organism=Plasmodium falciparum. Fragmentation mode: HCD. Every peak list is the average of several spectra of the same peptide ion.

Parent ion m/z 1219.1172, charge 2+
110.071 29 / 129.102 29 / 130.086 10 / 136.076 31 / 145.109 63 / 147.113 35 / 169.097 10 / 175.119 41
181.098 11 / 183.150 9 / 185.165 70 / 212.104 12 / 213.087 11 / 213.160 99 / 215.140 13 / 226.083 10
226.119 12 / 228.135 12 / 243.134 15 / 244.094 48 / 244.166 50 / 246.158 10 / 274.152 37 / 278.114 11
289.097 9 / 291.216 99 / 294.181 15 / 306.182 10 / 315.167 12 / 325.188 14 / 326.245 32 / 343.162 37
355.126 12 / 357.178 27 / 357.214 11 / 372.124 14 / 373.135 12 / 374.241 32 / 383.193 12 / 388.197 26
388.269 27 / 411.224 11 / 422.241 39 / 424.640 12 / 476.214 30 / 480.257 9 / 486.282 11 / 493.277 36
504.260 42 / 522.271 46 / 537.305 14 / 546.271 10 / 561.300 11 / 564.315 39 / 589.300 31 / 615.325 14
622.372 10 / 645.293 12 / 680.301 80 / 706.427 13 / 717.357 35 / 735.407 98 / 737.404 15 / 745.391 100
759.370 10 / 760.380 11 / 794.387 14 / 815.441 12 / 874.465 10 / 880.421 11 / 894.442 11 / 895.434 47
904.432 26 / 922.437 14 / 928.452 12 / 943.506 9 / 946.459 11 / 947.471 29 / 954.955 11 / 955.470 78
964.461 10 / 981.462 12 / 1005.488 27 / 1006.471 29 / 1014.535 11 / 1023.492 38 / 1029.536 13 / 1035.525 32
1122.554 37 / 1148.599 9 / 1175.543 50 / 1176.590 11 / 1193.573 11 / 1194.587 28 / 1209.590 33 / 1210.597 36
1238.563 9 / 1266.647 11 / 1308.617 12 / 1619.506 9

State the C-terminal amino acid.
K (lysine).

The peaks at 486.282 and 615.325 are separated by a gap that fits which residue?
gap=129.043; residue=glutamate (E); residue mass=129.043

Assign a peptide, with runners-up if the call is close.
[iTRAQ4plex]-INNEGSYIIEQGTHDSLMK[iTRAQ4plex]
Match probability: 0.99
Competing matches: nothing close

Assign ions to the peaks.
ion	m/z
imm H	110.071
imm Y	136.076
tag ion	145.109
y1	291.216
y2	422.241
b3	486.282
b4	615.325
y4	622.372
y5	737.404
b6	759.370
y6	874.465
a7	894.442
b7-H2O	904.432
b7	922.437
y8-H2O	1014.535
b8	1035.525
b9	1148.599
prec-NH3++	1210.597